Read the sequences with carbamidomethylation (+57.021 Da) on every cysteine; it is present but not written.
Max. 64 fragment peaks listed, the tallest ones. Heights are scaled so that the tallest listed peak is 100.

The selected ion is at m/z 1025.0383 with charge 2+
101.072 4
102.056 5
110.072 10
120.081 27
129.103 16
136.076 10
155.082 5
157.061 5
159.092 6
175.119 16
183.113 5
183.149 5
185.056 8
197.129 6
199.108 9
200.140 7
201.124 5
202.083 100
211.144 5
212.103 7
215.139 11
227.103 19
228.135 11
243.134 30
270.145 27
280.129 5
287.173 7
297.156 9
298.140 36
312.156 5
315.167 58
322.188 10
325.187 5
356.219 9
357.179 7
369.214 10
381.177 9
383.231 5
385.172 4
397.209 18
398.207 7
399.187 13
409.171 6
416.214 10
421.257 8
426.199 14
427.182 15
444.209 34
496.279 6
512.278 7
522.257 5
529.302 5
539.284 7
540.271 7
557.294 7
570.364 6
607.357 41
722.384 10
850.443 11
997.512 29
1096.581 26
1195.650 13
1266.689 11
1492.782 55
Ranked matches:
1) SNLELPEAVVFQDSVVFR [99%]
PTMs: none; Formula: C93H145N23O29; Precursor mass error: +2.0 ppm; Order not fixed by the main ion series: S1-N2, P6-E7, S14-V15
Interpreted peaks: 202.083 = b2; 315.167 = b3; 1492.782 = y13; 607.357 = y5; 298.140 = b3-NH3; 444.209 = b4; 243.134 = internal-LE; 997.512 = y8; 120.081 = F immonium; 1096.581 = y9; 227.103 = internal-PE; 397.209 = internal-PEAV; 175.119 = y1; 427.182 = b4-NH3; 426.199 = b4-H2O; 1195.650 = y10; 1266.689 = y11; 850.443 = y7; 215.139 = internal-LE-CO; 228.135 = internal-NL; 416.214 = a4; 722.384 = y6; 322.188 = y2; 297.156 = b3-H2O; 199.108 = internal-PE-CO; 356.219 = internal-LEL; 421.257 = y3; 185.056 = b2-NH3; 557.294 = b5; 539.284 = b5-H2O; 357.179 = internal-NLE; 200.140 = internal-NL-CO; 287.173 = a3; 540.271 = b5-NH3; 496.279 = internal-PEAVV; 211.144 = internal-LP; 183.149 = internal-LP-CO; 529.302 = a5; 102.056 = E immonium; 101.072 = Q immonium

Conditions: Organism: Homo sapiens. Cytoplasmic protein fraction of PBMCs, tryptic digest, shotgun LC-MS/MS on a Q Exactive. Experimental condition: material: peripheral blood mononuclear cells; treatment: inflammatory stimulation plus dexamethasone; extract: cytoplasmic proteins. Fragmented using HCD.